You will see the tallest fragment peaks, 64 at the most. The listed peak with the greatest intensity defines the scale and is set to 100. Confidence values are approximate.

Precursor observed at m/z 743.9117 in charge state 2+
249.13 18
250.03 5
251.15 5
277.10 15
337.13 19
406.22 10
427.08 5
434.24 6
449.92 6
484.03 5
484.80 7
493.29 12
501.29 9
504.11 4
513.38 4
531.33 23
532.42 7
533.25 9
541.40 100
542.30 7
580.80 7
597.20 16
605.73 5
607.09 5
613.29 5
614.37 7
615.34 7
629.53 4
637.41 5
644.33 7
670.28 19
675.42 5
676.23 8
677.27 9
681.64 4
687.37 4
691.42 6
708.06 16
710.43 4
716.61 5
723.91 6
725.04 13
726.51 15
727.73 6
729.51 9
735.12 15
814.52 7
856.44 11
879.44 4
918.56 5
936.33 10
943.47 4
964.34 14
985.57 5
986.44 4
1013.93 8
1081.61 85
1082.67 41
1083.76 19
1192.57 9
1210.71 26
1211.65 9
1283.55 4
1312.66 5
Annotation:
y_5: 531.33
y_8 +LPD: 856.44
y_10 +PQ: 1081.61
y_10^2: 541.40
y_11 +E: 1210.71
b_2 +YI: 277.10
b_3 +E: 406.22
y_5-H2O: 513.38
y_11-H2O: 1192.57
b_5-H2O: 613.29
b_5-NH3: 614.37
a_2: 249.13
a_12: 1312.66
b_6-H2O or y_7-NH3: 726.51
p-H2O^2: 735.12
y_5+i: 532.42
y_10+i: 1082.67
y_11+i: 1211.65
Candidate: YIEPQLPDVATLK - very likely
Monoisotopic mass: 1485.8079 Da
Mass error: +0.6 ppm
Matched intensity: 53%
Bonds covered: 4 of 12
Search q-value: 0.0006
Measured neutral mass: 1485.809 Da

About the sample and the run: Digest: trypsin. For these spectra the fragmentation method was CID. Fragment masses are of low resolution, good to about 0.5 m/z.